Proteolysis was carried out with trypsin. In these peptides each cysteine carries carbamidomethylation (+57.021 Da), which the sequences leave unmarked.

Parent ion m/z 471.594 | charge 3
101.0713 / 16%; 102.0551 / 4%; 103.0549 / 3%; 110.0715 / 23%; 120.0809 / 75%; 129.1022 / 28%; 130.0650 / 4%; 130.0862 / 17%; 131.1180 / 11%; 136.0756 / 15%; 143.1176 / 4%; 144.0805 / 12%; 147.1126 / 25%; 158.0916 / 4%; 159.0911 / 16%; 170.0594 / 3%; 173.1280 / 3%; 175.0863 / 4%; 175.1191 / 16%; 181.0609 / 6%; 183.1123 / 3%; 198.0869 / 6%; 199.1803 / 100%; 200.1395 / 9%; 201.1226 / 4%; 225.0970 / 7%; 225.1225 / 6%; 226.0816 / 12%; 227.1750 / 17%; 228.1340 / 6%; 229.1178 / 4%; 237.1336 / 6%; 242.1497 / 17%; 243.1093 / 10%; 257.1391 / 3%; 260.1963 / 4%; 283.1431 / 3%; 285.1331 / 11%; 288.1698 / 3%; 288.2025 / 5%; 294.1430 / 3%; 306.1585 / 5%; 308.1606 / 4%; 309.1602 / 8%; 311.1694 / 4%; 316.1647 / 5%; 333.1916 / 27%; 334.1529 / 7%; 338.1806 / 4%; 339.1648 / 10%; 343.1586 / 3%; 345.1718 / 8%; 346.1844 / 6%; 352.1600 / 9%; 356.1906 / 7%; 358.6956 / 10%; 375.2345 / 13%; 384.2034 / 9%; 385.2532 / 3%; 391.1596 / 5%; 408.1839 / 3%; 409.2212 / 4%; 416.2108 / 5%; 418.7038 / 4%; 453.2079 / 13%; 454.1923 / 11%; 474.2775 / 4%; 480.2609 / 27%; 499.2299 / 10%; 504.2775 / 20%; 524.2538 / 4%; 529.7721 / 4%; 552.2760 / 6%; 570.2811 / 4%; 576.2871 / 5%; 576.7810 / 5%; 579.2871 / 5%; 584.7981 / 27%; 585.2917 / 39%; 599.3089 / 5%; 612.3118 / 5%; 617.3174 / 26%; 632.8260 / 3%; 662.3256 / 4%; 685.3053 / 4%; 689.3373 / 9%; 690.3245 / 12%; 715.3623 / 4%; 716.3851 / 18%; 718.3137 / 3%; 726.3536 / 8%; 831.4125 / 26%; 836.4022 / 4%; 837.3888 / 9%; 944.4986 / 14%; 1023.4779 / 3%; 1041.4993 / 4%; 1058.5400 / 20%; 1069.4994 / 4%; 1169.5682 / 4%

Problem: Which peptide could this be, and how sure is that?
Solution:
#1 IIQNLDVHFWK (confidence 99%)

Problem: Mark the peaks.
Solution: 147.1126 (y1), 333.1916 (y2), 480.2609 (y3), 617.3174 (y4), 309.1602 (y4++), 716.3851 (y5), 358.6956 (y5++), 831.4125 (y6), 416.2108 (y6++), 944.4986 (y7), 1058.5400 (y8), 529.7721 (y8++), 227.1750 (b2), 129.1022 (y1-H2O), 130.0862 (y1-NH3), 316.1647 (y2-NH3), 599.3089 (y4-H2O), 1169.5682 (y9-NH3), 584.7981 (y9-H2O++), 585.2917 (y9-NH3++), 199.1803 (a2), 200.1395 (NL-CO internal), 201.1226 (LD-CO internal), 228.1340 (NL internal), 229.1178 (LD internal), 237.1336 (VH internal), 242.1497 (IQ internal), 243.1093 (QN internal), 257.1391 (HF-CO internal), 285.1331 (HF internal), 306.1585 (FW-CO internal), 334.1529 (FW internal), 343.1586 (NLD internal), 352.1600 (DVH internal), 356.1906 (IQN internal), 384.2034 (VHF internal), 499.2299 (DVHF internal), 570.2811 (VHFW internal), 101.0713 (imm Q), 110.0715 (imm H), 120.0809 (imm F), 159.0911 (imm W)

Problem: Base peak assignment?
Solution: The peak at m/z 199.1803 belongs to a2, i.e. the first 2 residues (II), charge 1+, minus CO.